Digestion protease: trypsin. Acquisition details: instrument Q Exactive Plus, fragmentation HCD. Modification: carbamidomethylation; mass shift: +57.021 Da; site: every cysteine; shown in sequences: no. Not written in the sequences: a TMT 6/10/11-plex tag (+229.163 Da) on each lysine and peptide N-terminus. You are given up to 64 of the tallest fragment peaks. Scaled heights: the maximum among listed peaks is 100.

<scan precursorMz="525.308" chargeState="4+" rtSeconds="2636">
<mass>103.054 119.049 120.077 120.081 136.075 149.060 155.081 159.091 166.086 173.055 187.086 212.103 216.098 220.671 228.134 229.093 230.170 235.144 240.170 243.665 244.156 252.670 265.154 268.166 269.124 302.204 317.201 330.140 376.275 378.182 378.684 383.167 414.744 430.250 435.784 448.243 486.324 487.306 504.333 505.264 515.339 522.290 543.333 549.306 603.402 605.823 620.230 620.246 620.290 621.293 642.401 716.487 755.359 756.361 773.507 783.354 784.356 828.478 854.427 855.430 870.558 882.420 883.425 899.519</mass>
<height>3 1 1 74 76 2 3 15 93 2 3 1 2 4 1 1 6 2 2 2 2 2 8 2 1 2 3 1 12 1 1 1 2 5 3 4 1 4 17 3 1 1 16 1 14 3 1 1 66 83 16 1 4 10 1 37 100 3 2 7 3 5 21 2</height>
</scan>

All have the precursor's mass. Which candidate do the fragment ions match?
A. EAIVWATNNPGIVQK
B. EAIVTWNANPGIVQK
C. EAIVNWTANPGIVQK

Which one? A, EAIVWATNNPGIVQK.

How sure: 99%
Fragment assignments: y1 at 376.275; y2 at 504.333; y2 2+ at 252.670; y3 at 603.402; y3 2+ at 302.204; y4 at 716.487; y5 at 773.507; y6 at 870.558; y6 2+ at 435.784; b2 at 430.250; b3 at 543.333; b4 at 642.401; b5 at 828.478; b6 at 899.519; y2-H2O at 486.324; y2-NH3 at 487.306; y2-NH3 2+ at 244.156; a3 at 515.339; imm W at 159.091; cleaved tag at 230.170